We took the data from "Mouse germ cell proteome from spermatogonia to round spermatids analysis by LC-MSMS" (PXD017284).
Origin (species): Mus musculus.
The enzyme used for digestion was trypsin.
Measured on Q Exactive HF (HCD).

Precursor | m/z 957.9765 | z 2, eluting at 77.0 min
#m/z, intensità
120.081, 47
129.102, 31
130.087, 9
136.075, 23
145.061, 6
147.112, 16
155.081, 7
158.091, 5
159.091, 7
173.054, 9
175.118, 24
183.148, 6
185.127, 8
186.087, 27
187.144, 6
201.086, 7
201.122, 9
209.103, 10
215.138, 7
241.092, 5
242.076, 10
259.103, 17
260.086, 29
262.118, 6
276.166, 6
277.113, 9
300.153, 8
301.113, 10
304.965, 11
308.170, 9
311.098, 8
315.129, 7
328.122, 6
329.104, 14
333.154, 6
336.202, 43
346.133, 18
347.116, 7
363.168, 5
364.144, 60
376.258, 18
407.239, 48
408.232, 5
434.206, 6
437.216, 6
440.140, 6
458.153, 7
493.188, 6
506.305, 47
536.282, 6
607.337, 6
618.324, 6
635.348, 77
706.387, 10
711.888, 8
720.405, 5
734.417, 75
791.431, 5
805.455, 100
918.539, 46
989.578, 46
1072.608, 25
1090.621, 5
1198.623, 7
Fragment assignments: {"277.113": "y_3 +NGS", "364.144": "y_4 +S", "493.188": "y_5 +E", "336.202": "b_3 +VVH", "407.239": "b_4 +A", "506.305": "b_5 +V", "635.348": "b_6 +E", "734.417": "b_7 +V", "805.455": "b_8 +A", "918.539": "b_9 +L", "989.578": "b_10 +A", "1090.621": "b_11 +T", "711.888": "b_14 2+ +FNA", "145.061": "y_2-H2O", "259.103": "y_3-H2O", "260.086": "y_3-NH3", "346.133": "y_4-H2O", "347.116": "y_4-NH3", "1072.608": "b_11-H2O", "158.091": "internal-NA-CO", "185.127": "internal-AL", "186.087": "internal-NA", "201.086": "internal-AE", "209.103": "internal-HA", "262.118": "internal-FN", "300.153": "internal-AVE", "308.170": "internal-VHA", "315.129": "internal-NAE", "333.154": "internal-FNA", "363.168": "internal-TFN", "437.216": "internal-HAVE", "120.081": "immonium F"}
Sequence: VVHAVEVALATFNAESNGS
Posterior probability: 99%
Modifications: none
Molecular formula: C83H131N23O29
Precursor error: -5.1 ppm
Explained intensity: 72%
Bond coverage: 12 of 18
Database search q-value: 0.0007
Protein match: Alpha-2-HS-glycoprotein (AHSG, P12763)
Taxon: Bos taurus
Order not shown by the fragments: V1-H3, F12-A14, N17-S19